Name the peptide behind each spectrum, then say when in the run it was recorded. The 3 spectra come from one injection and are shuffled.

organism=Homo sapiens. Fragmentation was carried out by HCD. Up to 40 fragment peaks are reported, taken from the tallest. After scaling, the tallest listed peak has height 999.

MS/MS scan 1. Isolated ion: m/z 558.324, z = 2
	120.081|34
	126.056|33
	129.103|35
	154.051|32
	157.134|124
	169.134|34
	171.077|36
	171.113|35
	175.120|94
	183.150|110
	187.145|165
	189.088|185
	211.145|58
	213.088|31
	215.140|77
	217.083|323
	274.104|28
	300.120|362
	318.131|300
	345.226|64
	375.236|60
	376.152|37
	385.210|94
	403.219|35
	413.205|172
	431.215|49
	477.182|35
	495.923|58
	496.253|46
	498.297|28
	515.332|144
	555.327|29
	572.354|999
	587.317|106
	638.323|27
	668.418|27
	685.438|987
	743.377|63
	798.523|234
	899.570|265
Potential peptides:
- SETILGGLGLR: 0.99
Fragment ions:
171.11 internal-LG
175.12 y1
187.15 internal-TI-CO
189.09 a2
215.14 internal-TI
217.08 b2
300.12 b3-H2O
318.13 b3
345.23 y3
403.22 a4
413.21 b4-H2O
431.22 b4
515.33 y5
555.33 y6-NH3
572.35 y6
668.42 y7-NH3
685.44 y7
798.52 y8
899.57 y9
RT (min): 37.9

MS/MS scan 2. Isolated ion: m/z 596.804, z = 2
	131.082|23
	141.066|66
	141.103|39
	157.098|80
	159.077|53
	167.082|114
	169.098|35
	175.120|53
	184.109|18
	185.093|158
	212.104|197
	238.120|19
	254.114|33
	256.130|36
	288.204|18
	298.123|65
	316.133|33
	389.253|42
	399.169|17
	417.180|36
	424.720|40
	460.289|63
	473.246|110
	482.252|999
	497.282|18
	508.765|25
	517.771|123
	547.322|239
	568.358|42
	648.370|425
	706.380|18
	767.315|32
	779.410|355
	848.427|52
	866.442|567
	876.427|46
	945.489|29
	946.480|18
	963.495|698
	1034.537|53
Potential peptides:
- ASAPSMTSATLR: 0.99
Fragment ions:
131.08 a2
141.07 b2-H2O
141.10 internal-AP-CO
157.10 internal-PS-CO
159.08 b2
167.08 internal-PS-H2O
169.10 internal-AP
175.12 y1
185.09 internal-PS
212.10 b3-H2O
238.12 internal-SAP-H2O
256.13 internal-SAP
288.20 y2
298.12 internal-PSM-H2O
316.13 internal-PSM
389.25 y3
417.18 internal-PSMT
424.72 y8-H2O^2
460.29 y4
473.25 y9-H2O^2
482.25 y9^2
508.77 y10-H2O^2
517.77 y10^2
547.32 y5
648.37 y6
779.41 y7
848.43 y8-H2O
866.44 y8
945.49 y9-H2O
963.50 y9
1034.54 y10
RT (min): 24.6

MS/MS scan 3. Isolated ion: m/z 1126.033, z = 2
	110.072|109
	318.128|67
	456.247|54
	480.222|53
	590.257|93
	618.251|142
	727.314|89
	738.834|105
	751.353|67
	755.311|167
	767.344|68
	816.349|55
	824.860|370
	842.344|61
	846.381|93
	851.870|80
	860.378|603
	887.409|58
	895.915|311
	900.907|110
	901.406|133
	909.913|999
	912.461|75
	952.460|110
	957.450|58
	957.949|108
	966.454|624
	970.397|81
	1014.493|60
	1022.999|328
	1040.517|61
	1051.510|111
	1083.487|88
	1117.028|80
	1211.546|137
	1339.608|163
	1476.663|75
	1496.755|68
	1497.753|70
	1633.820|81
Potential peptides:
- WMYHHSQLQGAHGDAVILGM: 0.99
Fragment ions:
110.07 imm H
318.13 b2
590.26 a4
618.25 b4
727.31 a5
738.83 b12^2
755.31 b5
767.34 b13^2
816.35 b14-NH3^2
824.86 b14^2
842.34 b6
851.87 b15-NH3^2
860.38 b15^2
900.91 b16-H2O^2
901.41 b16-NH3^2
909.91 b16^2
912.46 y9
957.45 b17-H2O^2
957.95 b17-NH3^2
966.45 b17^2
970.40 b7
1014.49 b18-NH3^2
1023.00 b18^2
1040.52 y11
1051.51 b19^2
1083.49 b8
1117.03 precursor-H2O^2
1211.55 b9
1339.61 b11
1476.66 b12
1496.76 y15
1497.75 y15 iso1
1633.82 y16
RT (min): 35.9